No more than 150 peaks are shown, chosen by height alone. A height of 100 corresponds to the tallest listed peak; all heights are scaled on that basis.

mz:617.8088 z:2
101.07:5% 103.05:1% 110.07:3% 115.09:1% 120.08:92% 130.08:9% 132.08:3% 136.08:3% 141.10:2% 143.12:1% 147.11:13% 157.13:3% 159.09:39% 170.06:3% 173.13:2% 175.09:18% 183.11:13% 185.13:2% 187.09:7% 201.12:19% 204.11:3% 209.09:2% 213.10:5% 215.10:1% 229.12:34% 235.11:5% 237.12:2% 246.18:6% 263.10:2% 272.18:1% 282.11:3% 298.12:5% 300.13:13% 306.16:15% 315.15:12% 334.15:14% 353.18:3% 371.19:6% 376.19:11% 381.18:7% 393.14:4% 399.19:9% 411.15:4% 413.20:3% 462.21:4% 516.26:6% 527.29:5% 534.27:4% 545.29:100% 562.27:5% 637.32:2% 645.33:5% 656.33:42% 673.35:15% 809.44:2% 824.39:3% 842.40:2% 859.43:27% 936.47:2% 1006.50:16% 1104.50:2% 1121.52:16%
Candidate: LDFWQPDSVK
Estimated confidence: confident, 99%
Other candidates: none
Elemental formula: C58H83N13O17
Explained intensity: 74%
Bond coverage: 7 of 9
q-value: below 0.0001
Assignments: y1 +K (147.11), y2 +V (246.18), y5 +PDS (545.29), y6 +Q (673.35), y7 +W (859.43), y8 +F (1006.50), y9 +D (1121.52), b2 +LD (229.12), b3 +F (376.19), b4 +W (562.27), y6-NH3 (656.33), y7-NH3 (842.40), y9-NH3 (1104.50), a2 (201.12), a4 (534.27), int DF-CO (235.11), int DF (263.10), int FW-CO (306.16), int FW (334.15), int PDSV (399.19), int FWQ (462.21), Imm-Q (101.07), Imm-F (120.08), Imm-W (159.09)

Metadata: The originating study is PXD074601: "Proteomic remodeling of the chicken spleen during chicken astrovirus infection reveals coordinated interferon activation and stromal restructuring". This one is from Gallus gallus. Experimental condition: strain: specific-pathogen-free White Leghorn; material: spleen; time: 4 days post-infection. Enzymatic digestion was performed using trypsin. Instrument used: Q Exactive.